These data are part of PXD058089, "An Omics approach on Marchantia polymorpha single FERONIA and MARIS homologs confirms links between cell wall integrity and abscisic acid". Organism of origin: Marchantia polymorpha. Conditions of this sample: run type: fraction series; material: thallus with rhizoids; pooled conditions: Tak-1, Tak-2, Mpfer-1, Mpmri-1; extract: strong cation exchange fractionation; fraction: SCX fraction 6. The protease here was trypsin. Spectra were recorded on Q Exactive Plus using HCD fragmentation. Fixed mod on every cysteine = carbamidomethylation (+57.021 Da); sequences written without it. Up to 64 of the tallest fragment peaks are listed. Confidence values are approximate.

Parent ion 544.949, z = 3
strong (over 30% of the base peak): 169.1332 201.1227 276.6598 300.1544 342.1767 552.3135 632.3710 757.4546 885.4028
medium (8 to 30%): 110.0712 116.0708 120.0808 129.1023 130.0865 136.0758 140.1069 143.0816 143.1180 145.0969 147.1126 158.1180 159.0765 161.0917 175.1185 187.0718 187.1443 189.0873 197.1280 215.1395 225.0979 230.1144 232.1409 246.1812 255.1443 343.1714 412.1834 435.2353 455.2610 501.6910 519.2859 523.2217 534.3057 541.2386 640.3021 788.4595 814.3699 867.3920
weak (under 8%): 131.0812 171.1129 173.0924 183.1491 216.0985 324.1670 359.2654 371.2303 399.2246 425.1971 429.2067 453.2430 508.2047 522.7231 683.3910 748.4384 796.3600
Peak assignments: 110.0712 (imm(H)); 161.0917 (a2); 189.0873 (b2); 255.1443 (y2); 276.6598 (y5^2); 324.1670 (y3-H2O); 342.1767 (y3); 435.2353 (internal PISH); 453.2430 (y13^3); 455.2610 (y4); 523.2217 (b5-H2O); 534.3057 (y5-H2O); 541.2386 (b5); 552.3135 (y5); 640.3021 (b6); 748.4384 (y7); 796.3600 (b8-H2O); 814.3699 (b8); 867.3920 (b9-H2O); 885.4028 (b9)
Putative IDs:
1. STSQHVSSAPVPISHV 99%
PTMs: none
Theoretical neutral mass: 1631.8267 Da
Explained intensity: 41%
Bond coverage: 10 of 15
Measured neutral mass: 1631.825 Da
Residues the ladder does not order: S1-T2, Q4-H5, P10-V11, H15-V16